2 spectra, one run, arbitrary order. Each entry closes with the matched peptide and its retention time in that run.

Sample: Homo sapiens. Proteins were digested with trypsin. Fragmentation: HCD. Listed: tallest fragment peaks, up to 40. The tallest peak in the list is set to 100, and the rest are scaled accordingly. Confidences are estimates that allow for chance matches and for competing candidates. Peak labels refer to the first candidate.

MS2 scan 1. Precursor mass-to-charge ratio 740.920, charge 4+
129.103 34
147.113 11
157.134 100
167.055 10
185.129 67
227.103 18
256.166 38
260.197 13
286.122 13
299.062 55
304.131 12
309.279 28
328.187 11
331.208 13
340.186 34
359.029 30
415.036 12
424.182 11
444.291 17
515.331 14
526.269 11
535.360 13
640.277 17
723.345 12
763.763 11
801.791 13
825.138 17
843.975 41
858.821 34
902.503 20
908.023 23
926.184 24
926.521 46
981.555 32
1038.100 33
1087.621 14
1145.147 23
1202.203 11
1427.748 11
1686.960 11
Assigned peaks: 129.10 = y1-H2O, 147.11 = y1, 157.13 = a2, 185.13 = b2, 227.10 = internal-PE, 256.17 = b3, 260.20 = y2, 286.12 = internal-AMT-H2O, 304.13 = internal-AMT, 328.19 = internal-LDV, 340.19 = internal-PEL, 535.36 = y4, 763.76 = y19+++, 825.14 = y21+++, 843.98 = y14++, 858.82 = y22+++, 902.50 = y23+++, 908.02 = y15++, 926.18 = y24+++, 926.52 = y24+++ isotope, 981.56 = y16++, 1038.10 = y17++, 1145.15 = y19++
Best hit: ALAMTALDVIFKPELLEGIREDFKLK (99%)
RT (min): 68.9

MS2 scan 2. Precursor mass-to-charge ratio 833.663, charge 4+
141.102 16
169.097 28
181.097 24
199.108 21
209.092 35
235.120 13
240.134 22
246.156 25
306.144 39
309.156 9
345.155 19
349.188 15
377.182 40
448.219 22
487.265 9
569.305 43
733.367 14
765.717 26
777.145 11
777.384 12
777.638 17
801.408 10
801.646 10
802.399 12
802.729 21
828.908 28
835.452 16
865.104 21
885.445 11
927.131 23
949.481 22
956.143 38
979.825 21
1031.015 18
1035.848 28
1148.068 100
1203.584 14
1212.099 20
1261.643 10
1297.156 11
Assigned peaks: 141.10 = internal-PA-CO, 169.10 = internal-PA, 199.11 = a2, 209.09 = b2-H2O, 235.12 = internal-PH, 240.13 = internal-PAA, 246.16 = y2, 306.14 = b3-H2O, 345.16 = internal-ASW, 377.18 = b4-H2O, 448.22 = b5-H2O, 569.31 = y5, 733.37 = y18+++, 765.72 = y19+++, 777.15 = y27++++, 801.41 = y28++++, 828.91 = y14++, 865.10 = y22+++, 885.45 = y15++, 927.13 = y23+++, 949.48 = y16++, 956.14 = y24+++, 979.83 = y25+++, 1031.02 = y17++, 1035.85 = y27+++, 1148.07 = y19++, 1203.58 = y20-NH3++, 1212.10 = y20++, 1261.64 = y21++, 1297.16 = y22++
Best hit: EPPAASWAVQPHYQLPTAFRAEWEPPEAR (99%)
RT (min): 52.8